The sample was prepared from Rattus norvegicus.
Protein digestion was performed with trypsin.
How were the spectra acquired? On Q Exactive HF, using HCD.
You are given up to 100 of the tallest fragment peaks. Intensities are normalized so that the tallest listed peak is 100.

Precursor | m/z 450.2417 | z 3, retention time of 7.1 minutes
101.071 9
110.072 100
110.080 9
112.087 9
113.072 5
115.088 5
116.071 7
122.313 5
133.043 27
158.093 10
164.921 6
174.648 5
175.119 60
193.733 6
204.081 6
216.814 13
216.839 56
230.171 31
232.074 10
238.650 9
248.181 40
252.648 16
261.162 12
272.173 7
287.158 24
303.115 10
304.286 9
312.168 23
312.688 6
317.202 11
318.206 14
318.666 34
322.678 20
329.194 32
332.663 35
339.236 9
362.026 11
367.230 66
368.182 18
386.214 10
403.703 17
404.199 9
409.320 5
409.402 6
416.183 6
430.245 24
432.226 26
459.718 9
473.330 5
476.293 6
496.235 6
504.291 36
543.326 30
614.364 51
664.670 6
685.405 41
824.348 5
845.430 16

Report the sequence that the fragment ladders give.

Precursor m/z 450.2417 at 3+ works out to 1347.703 Da neutral mass.

y ladder as read from the C-terminus, with water plus a proton (19.018) as the base:
y1 175.119: +156.101 = R
y3 329.194: +154.075 = tentatively G + P, order unknown
y4 430.245: +101.051 = T
y5 543.326: +113.081 = L/I
y6 614.364: +71.038 = A
y7 685.405: +71.041 = A
y8 845.430: +160.025 = C(+57.02)
Between the last y ion and the whole peptide (MH+): 503.28 = tentatively H + H, after taking off the terminal +229.16

b ions read from the N-terminal end; the starting point is a proton (1.007):
b1 367.230: +366.223 = H with the terminal +229.16
b2 504.291: +137.061 = H

Reading, N- to C-terminus: (+229.16)-HHC(+57.02)AALT(154.075 Da)R (unresolved stretches are given as masses). I and L are not distinguished.

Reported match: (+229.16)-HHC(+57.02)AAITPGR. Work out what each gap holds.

- PG: calculated 154.074, observed 154.075
Peptide mass: 1347.703 Da (calculated).

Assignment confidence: secure
Ion assignments:
  110.072 imm(H)
  112.087 imm(R-NH3)
  133.043 imm(C(cam))
  158.093 y1-NH3
  175.119 y1
  204.081 internal-C(+57.02)A-CO
  230.171 intact tag
  232.074 internal-C(+57.02)A
  252.648 b2^2
  303.115 internal-C(+57.02)AA
  312.168 y3-NH3
  329.194 y3
  332.663 b3^2
  339.236 a1
  367.230 b1
  368.182 b4^2
  403.703 b5^2
  430.245 y4
  476.293 a2
  504.291 b2
  543.326 y5
  614.364 y6
  685.405 y7
  845.430 y8